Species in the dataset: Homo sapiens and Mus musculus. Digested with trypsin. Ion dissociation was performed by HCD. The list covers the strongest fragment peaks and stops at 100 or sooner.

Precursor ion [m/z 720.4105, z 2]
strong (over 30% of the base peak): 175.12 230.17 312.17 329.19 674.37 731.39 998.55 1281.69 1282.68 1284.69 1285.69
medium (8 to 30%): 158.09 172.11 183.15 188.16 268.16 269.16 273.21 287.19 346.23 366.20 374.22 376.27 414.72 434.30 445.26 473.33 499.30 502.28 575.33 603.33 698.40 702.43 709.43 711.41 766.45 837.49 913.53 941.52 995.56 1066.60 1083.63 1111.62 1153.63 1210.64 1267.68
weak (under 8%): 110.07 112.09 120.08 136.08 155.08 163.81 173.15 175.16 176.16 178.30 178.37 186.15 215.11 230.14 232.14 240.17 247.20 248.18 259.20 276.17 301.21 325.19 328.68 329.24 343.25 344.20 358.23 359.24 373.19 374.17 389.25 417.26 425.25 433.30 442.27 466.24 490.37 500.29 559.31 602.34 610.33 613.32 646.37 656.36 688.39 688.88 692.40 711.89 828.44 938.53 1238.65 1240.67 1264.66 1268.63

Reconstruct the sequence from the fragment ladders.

The precursor m/z of 720.4105 at charge 2+ translates to a neutral mass of 1438.806 Da.

y ladder (C-terminus first), start = water + proton (19.018):
y1 175.12: +156.10 = R
y2 232.14: +57.02 = G
y3 329.19: +97.05 = P
y4 442.27: +113.08 = L/I
y5 499.30: +57.03 = G
y7 709.43: +210.13 = a gap, perhaps L/I + P
y8 766.45: +57.02 = G
y9 837.49: +71.04 = A
y10 938.53: +101.04 = T
y11 995.56: +57.03 = G
y12 1066.60: +71.04 = A
y13 1153.63: +87.03 = S
What remains between the final y ion and the whole peptide (MH+)? 286.18 = G with the terminal +229.16

b series read N-terminus first; origin at a proton (1.007):
b1 287.19: +286.18 = G with the terminal +229.16
b2 374.22: +87.03 = S
b3 445.26: +71.04 = A
b4 502.28: +57.02 = G
b5 603.33: +101.05 = T
b6 674.37: +71.04 = A
b7 731.39: +57.02 = G
b8 828.44: +97.05 = P
b9 941.52: +113.08 = L/I
b10 998.55: +57.03 = G
b11 1111.62: +113.07 = L/I
Interval from the last b ion to the full peptide (MH+ less H2O): 310.18 = a gap, left open

Match = (+229.16)-GSAGTAGPIGLPGR, mass (calc.) = 1438.810 Da. Caveat: nothing in these steps tells L from I.

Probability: 99%
Fragment annotation: 175.12 is y1, 232.14 is y2, 329.19 is y3, 442.27 is y4, 499.30 is y5, 709.43 is y7, 766.45 is y8, 837.49 is y9, 938.53 is y10, 995.56 is y11, 1066.60 is y12, 1153.63 is y13, 287.19 is b1, 374.22 is b2, 445.26 is b3, 502.28 is b4, 603.33 is b5, 674.37 is b6, 731.39 is b7, 828.44 is b8, 941.52 is b9, 998.55 is b10, 1111.62 is b11, 158.09 is y1-17, 215.11 is y2-17, 312.17 is y3-17, 425.25 is y4-17, 692.40 is y7-17, 656.36 is b6-18, 259.20 is a1, 346.23 is a2, 417.26 is a3, 575.33 is a5, 646.37 is a6, 913.53 is a9, 1083.63 is a11, 711.41 is prec-18(2+), 711.89 is prec-17(2+), 155.08 is int(GP), 268.16 is int(GPI), 112.09 is imm. R-17, 230.17 is tag ion